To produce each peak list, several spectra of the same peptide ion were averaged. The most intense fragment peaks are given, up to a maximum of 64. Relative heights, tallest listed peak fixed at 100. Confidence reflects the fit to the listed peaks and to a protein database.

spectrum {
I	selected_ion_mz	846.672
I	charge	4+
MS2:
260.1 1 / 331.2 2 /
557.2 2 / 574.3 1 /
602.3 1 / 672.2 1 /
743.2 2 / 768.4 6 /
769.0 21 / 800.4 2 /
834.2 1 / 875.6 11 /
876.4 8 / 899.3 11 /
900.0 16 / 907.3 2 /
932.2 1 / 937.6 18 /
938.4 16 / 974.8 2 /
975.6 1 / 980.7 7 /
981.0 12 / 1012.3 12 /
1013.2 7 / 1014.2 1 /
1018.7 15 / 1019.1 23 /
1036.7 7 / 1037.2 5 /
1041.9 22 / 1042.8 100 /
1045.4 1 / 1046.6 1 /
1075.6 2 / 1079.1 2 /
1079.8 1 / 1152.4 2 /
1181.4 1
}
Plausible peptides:
#1 C(+57.02)VANEDAPEC(+57.02)SKPLPSIILDEIC(+57.02)QVEKLR (confidence 0.90)
Mods: carbamidomethylation on C1, carbamidomethylation on C10 and carbamidomethylation on C23 | Calculated monoisotopic mass: 3382.6571 Da | Explained intensity: 22% | From protein: Albumin (ALB, P19121) | Location: 80-108 | Organism: Gallus gallus | Order not fixed by the main ion series: C1-A3, P8-E9, C10-K12, P13-R29
Fragment ions: y20+++ 800.4, y22+++ 875.6, y23+++ 899.3, y24+++ 937.6, y25+++ 980.7, y17++ 1012.3, y26+++ 1018.7

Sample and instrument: The material is from Gallus gallus. For these spectra the fragmentation method was CID. Low-resolution MS/MS; allow 0.5 m/z on fragment masses.